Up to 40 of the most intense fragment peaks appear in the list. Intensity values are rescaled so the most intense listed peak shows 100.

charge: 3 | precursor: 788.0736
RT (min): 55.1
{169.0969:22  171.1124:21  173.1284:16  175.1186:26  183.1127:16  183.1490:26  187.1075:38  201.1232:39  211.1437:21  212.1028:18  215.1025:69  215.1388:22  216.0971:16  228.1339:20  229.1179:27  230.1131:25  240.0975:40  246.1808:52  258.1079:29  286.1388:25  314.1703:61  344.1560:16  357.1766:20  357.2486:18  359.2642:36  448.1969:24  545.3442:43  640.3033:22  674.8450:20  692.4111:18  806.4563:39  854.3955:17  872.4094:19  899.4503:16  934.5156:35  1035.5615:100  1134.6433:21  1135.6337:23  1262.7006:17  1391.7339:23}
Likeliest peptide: VDVAGTNNTVEQVTQNFWIVK
Confidence: confident, 99%
Mods: none
Formula: C105H164N28O34
Calculated mass: 2361.1965 Da
Precursor mass error: +1.1 ppm
Intensity explained: 80%
Backbone bonds with an ion: 12 of 20
Protein match: ATP-dependent RNA helicase DeaD (deaD, B6ER63)
Protein positions: 208-228
Taxon: Aliivibrio salmonicida
Observed mass: 2361.199 Da
Assigned peaks: 171.11 = int. VA, 173.13 = int. TV-CO, 183.11 = int. TV-H2O, 187.11 = a2, 201.12 = int. TV, 212.10 = int. TQ-H2O, 215.10 = b2, 216.10 = int. TN, 228.13 = int. QV, 229.12 = int. VE, 230.11 = int. TQ, 240.10 = int. EQ-H2O, 246.18 = y2, 258.11 = int. EQ, 286.14 = int. DVA, 314.17 = b3, 344.16 = int. TQN, 357.18 = int. VEQ, 359.26 = y3, 448.20 = int. NFW, 545.34 = y4, 692.41 = y5, 806.46 = y6, 854.40 = b9-H2O, 872.41 = b9, 934.52 = y7, 1035.56 = y8, 1262.70 = y10, 1391.73 = y11

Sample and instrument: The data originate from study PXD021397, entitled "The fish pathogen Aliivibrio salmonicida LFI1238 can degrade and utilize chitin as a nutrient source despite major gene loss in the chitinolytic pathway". Organism of origin: Aliivibrio salmonicida LFI1238. Sample details: strain: LFI1238; medium: minimal medium with 1% beta-chitin as sole carbon source; time: mid-exponential phase. The proteins underwent trypsin digestion. Spectra from Q Exactive, fragmentation method HCD.